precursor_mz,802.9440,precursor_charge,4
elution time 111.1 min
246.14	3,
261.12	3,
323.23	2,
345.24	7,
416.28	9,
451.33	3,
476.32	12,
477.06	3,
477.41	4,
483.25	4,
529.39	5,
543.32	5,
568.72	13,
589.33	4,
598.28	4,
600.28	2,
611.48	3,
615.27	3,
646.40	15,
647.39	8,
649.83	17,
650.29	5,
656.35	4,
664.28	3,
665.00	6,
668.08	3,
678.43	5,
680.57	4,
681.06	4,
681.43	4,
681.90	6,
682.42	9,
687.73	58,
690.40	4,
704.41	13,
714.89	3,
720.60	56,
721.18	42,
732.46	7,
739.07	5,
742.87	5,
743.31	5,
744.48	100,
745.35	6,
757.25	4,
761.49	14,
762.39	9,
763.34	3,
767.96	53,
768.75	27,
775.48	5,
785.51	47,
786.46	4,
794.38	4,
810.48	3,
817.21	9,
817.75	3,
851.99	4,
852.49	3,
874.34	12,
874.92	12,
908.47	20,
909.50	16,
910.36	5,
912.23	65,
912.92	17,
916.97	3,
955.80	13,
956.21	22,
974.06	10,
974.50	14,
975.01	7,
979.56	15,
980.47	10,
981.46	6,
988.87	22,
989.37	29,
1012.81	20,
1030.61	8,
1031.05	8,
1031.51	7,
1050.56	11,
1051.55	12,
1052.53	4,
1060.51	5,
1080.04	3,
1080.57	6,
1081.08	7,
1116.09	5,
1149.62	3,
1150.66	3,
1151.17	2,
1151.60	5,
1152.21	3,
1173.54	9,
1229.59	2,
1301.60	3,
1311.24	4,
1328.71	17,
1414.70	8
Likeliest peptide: [TMTpro]-VEK[TMTpro]PQAVDNIEDIVAAFDGIMVAR 99%
Modified residues: a TMTpro tag on the N-terminus and a TMTpro tag on K3 | Intensity explained: 13% | Bonds covered: 12 of 23 | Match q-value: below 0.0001 | Protein: Pyruvate kinase (KY5_1972c, A0A291Q5B4) | Precursor neutral mass: 3207.747 Da | Residues whose order the peaks leave open: V1-N9, I10-D12, A23-R24
Annotation:
246.14,y2
345.24,y3
476.32,y4
589.33,y5
646.40,y6
647.39,y6 iso1
761.49,y7
810.48,y15^2
908.47,y8
974.06,b12^2
979.56,y9
980.47,y9 iso1
1031.05,b13^2
1050.56,y10
1149.62,y11
1150.66,y11 iso1
1151.17,b16^2

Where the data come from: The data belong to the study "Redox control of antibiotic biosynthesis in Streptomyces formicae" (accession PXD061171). Taxon: Streptomyces formicae. Conditions of this sample: material: whole-cell biomass; medium: SFM agar; time: 5 days growth. Proteins were subjected to digestion with trypsin. MS instrument: Orbitrap Eclipse | fragmentation: CID. MS2 resolution: low (0.5 m/z tolerance).